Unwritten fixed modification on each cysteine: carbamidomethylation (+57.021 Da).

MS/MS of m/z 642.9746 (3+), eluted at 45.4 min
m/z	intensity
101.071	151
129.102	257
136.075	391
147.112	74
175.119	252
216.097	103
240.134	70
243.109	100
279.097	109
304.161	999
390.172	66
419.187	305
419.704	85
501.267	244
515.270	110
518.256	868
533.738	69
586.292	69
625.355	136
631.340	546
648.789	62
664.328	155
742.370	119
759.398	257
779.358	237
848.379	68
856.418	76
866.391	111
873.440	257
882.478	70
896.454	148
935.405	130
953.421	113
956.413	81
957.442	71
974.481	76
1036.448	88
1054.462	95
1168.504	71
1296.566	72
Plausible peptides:
#1 KEGSVYDSSTNQIVDER	99%
PTMs: none
Elemental formula: C79H127N23O33
Share of listed intensity explained: 83%
Bond coverage: 12 of 16
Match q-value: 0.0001
Order not shown by the fragments: K1-V5
Labelled peaks: 175.119 y1 | 304.161 y2 | 419.187 y3 | 518.256 y4 | 631.340 y5 | 759.398 y6 | 873.440 y7 | 974.481 y8 | 501.267 b5 | 664.328 b6 | 779.358 b7 | 866.391 b8 | 953.421 b9 | 1054.462 b10 | 1168.504 b11 | 1296.566 b12 | 648.789 b12(2+) | 742.370 y6-NH3 | 856.418 y7-NH3 | 240.134 b2-H2O | 848.379 b8-H2O | 935.405 b9-H2O | 1036.448 b10-H2O | 216.097 int. TN | 243.109 int. NQ | 279.097 int. YD | 101.071 Q immonium | 136.075 Y immonium

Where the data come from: The sample is from Marchantia polymorpha. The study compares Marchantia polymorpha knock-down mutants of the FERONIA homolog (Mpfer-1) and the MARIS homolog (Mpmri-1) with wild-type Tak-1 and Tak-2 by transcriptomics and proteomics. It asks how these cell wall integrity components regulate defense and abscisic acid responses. The sample: run type: fraction series; material: thallus with rhizoids; pooled conditions: Tak-1, Tak-2, Mpfer-1, Mpmri-1; extract: strong cation exchange fractionation; fraction: SCX fraction 5. Digestion of the proteins employed trypsin. Which instrument and fragmentation? Q Exactive Plus and HCD.